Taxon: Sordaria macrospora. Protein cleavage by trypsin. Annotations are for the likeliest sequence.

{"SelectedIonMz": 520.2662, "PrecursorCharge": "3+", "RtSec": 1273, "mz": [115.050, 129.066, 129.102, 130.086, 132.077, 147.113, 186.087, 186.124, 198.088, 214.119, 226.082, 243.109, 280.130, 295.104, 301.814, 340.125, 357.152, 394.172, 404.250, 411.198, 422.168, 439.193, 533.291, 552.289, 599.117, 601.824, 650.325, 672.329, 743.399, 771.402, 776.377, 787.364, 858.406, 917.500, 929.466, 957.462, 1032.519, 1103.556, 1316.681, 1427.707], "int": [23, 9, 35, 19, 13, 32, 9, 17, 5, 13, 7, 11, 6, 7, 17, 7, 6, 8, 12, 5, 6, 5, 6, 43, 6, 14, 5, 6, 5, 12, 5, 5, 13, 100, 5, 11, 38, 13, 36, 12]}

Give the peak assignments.
147.113 [y1 +K], 404.250 [y4 +TGV], 533.291 [y5 +E], 917.500 [y8 +LRD], 552.289 [y10^2+ +AN[Deamidated]], 601.824 [y11^2+ +V], 1316.681 [y12 +N], 115.050 [b2 +GG], 243.109 [b3 +Q], 357.152 [b4 +N], 129.102 [y1-18], 130.086 [y1-17], 650.325 [y12-17^2+], 1427.707 [y13-17], 226.082 [b3-17], 340.125 [b4-17], 439.193 [b5-17], 186.087 [internal-GQ], 186.124 [internal-NV-28], 214.119 [internal-NV]

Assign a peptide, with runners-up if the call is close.
#1 GGQNVAN[Deamidated]LRDETGVK 0.98

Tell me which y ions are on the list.
y1, y4, y5, y8, y10, y11 and y12.

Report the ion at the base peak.
m/z 917.500: y8, the last 8 residues (LRDETGVK), charge 1+.

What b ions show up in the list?
b2, b3 and b4.

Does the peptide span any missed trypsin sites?
Cleavage did not occur after R9; the total is 1.